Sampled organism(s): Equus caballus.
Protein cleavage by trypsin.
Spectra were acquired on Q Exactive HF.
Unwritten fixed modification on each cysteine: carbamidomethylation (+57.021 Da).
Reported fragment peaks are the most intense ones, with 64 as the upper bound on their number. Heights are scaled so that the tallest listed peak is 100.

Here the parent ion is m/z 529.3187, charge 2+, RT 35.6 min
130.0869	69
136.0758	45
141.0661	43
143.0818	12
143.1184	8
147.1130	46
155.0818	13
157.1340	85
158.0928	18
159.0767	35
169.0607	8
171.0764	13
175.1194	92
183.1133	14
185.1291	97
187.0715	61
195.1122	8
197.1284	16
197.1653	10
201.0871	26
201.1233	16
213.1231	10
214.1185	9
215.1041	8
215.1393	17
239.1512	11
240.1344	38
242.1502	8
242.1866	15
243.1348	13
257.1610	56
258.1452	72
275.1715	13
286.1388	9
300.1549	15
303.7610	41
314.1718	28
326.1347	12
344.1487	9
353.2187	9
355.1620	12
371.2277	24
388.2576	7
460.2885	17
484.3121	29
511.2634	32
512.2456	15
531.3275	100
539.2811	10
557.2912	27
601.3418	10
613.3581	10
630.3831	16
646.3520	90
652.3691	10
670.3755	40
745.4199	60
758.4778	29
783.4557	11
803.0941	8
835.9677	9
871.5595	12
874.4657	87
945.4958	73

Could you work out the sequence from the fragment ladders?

The neutral mass of the precursor (m/z 529.3187, 2+) is 1056.623 Da.

Starting from water plus a proton (19.018), the y series reads from the C-terminus:
y1 147.1130: +128.0952 = K
y2 275.1715: +128.0585 = Q
y3 388.2576: +113.0861 = L/I
y5 630.3831: +242.1255 = maybe E + L/I, or K + N; order not shown
y6 758.4778: +128.0947 = K
y7 871.5595: +113.0817 = L/I
Delta (MH+ - last y): 186.07 = maybe W, or A + D, or E + G; order not shown

With a proton (1.007) as the starting point, the b ladder from the N-terminus reads:
b ion 187.0715: +186.0642 = maybe W, or A + D, or E + G; order not shown
b ion 300.1549: +113.0834 = L/I
b ion 557.2912: +257.1363 = maybe A + W, or E + K, or R + T; order not shown
b ion 670.3755: +113.0843 = L/I
b ion 783.4557: +113.0802 = L/I
The whole peptide (MH+ - H2O) lies 256.16 above the last b ion, matching maybe K + Q; order not shown

Given the precursor mass, the b ion at 557.2912 and the y ion at 630.3831 break bonds that are 129.04 apart: E

Result: <gap 186.0642>LKELLQK, incomplete where a mass is shown. L = Leu or Ile.

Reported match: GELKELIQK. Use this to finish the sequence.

GE accounts for the 186.0642 gap (calc. 186.064).
Whole peptide: calculated 1056.618 Da, measured 1056.623.

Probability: 0.99
Ion assignments: 130.0869 [y_1-NH3] | 147.1130 [y_1] | 159.0767 [a_2] | 169.0607 [b_2-H2O] | 187.0715 [b_2] | 257.1610 [y_2-H2O] | 258.1452 [y_2-NH3] | 275.1715 [y_2] | 300.1549 [b_3] | 371.2277 [y_3-NH3] | 388.2576 [y_3] | 484.3121 [y_4-NH3] | 539.2811 [b_5-H2O] | 557.2912 [b_5] | 613.3581 [y_5-NH3] | 630.3831 [y_5] | 652.3691 [b_6-H2O] | 670.3755 [b_6] | 758.4778 [y_6] | 783.4557 [b_7] | 871.5595 [y_7]